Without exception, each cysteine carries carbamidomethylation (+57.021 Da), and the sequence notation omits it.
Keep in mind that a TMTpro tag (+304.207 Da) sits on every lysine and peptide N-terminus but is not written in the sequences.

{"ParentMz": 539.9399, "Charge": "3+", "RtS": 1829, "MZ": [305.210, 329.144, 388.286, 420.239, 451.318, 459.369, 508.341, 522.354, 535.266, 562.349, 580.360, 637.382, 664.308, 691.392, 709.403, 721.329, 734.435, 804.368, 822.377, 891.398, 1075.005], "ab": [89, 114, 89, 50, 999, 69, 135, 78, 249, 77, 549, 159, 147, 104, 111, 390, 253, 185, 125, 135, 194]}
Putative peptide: DDEGTSEEK
Certainty: very strong
Mods: only the fixed ones
Molecular formula: C54[13C]14H110N12[15N]4O28
Mass error: -3.0 ppm
Precursor neutral mass: 1616.798 Da
Order taken from the database: none
Fragment assignments: 451.32 is y1, 580.36 is y2, 709.40 is y3, 420.24 is b1, 535.27 is b2, 664.31 is b3, 721.33 is b4, 822.38 is b5, 562.35 is y2-H2O, 691.39 is y3-H2O, 804.37 is b5-H2O, 891.40 is b6-H2O

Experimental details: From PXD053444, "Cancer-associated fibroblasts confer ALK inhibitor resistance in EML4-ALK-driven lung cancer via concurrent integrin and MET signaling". Derived from Homo sapiens. Sample conditions: run type: fraction series; extract: whole proteome (no phospho-enrichment); tmt channels: vehicle (DMSO) or ALK inhibitor (AL1), monoculture or coculture with fibroblasts, 4 replicates each; fraction: 19. Digestion: trypsin. Instrument: Q Exactive.